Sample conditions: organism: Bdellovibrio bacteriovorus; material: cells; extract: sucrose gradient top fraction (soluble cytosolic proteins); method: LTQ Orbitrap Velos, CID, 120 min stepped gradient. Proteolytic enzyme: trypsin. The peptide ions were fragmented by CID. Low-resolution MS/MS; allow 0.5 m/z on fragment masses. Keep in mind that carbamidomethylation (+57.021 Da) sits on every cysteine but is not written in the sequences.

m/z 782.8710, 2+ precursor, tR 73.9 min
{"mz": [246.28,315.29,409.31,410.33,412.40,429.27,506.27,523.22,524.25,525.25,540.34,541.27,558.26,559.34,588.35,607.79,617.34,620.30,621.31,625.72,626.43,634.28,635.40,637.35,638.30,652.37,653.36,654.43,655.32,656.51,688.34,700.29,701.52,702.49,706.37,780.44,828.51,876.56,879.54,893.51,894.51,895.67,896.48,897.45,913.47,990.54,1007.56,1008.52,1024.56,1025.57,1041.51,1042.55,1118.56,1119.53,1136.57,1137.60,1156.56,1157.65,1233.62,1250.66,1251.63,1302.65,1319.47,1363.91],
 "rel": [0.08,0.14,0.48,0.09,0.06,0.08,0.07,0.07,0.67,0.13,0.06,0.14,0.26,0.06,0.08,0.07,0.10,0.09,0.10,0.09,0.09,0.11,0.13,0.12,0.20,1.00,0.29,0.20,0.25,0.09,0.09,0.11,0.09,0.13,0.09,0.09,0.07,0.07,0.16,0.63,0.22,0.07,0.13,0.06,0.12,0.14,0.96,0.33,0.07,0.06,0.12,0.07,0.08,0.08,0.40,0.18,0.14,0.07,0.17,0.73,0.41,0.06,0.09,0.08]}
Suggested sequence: NSLNENLQQDYAR (99%)
Error: -0.2 ppm
Matched intensity: 81%
Cleavages seen: 9 of 12
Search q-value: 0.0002
Precursor neutral mass: 1563.727 Da
Stretches of unproven order: N1-L3, A12-R13
Fragment ions:
y2: 246.28
y3: 409.31
y4: 524.25
y5: 652.37
y6: 780.44
y7: 893.51
y8: 1007.56
y9: 1136.57
y10: 1250.66
b3: 315.29
b4: 429.27
b5: 558.26
b8: 913.47
b9: 1041.51
b10: 1156.56
y4-H2O: 506.27
y5-H2O: 634.28
y5-NH3: 635.40
y7-NH3: 876.56
y8-NH3: 990.54
y9-H2O: 1118.56
y9-NH3: 1119.53
y10-NH3: 1233.62
b4-NH3: 412.40
b5-H2O: 540.34
b5-NH3: 541.27
b6-NH3: 655.32
b8-NH3: 896.48
b9-NH3: 1024.56
b11-NH3: 1302.65
y3 iso1: 410.33
y4 iso1: 525.25
b5 iso1: 559.34
y5 iso1: 653.36
b6-NH3 iso1: 656.51
y7 iso1: 894.51
b8-NH3 iso1: 897.45
y8 iso1: 1008.52
b9 iso1: 1042.55
y9 iso1: 1137.60
b10 iso1: 1157.65
y10 iso1: 1251.63